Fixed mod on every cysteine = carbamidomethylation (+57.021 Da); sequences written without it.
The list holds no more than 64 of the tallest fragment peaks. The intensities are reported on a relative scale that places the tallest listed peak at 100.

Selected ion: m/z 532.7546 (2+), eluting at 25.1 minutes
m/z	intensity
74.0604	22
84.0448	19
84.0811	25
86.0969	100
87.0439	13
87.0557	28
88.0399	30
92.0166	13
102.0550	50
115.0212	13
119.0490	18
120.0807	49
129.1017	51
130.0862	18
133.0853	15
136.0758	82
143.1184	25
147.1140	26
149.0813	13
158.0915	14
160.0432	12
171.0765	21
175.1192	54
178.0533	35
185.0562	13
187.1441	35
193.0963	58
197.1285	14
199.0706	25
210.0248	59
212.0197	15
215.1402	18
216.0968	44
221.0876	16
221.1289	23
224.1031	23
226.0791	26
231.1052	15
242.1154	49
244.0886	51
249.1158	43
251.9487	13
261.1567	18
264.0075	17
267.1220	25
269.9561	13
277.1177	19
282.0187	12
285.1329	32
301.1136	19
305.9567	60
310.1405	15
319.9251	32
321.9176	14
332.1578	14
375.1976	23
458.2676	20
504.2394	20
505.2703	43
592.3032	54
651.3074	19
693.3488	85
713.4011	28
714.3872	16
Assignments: [(84.0448, "immonium E-18"), (84.0811, "immonium K-17"), (86.0969, "immonium L/I"), (87.0557, "a1"), (102.0550, "immonium E"), (120.0807, "immonium F"), (129.1017, "y1-18"), (130.0862, "y1-17"), (147.1140, "y1"), (216.0968, "a2"), (226.0791, "b2-18"), (261.1567, "y2"), (301.1136, "b3"), (375.1976, "y3"), (504.2394, "y4"), (651.3074, "y5")]
Candidate peptides:
#1 NEGLFENNK (99%)
Mods: none
Calculated monoisotopic mass: 1063.4934 Da
Error: +1.1 ppm
Bonds covered: 6 of 8
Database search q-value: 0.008
Protein match: MORN repeat-containing protein 4 (Morn4, Q6PGF2)
Location: 112-120
Protein's organism: Mus musculus
Measured neutral mass: 1063.495 Da

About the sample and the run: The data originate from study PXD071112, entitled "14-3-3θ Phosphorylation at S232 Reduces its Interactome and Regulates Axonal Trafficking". The analysed material came from Mus musculus. The sample: material: cerebral cortex; genotype: Cre control; sex: male; time: 3 months of age; extract: anti-14-3-3θ immunoprecipitation. Protease used: trypsin. The spectra come from LTQ Orbitrap Velos, and fragmentation was by HCD.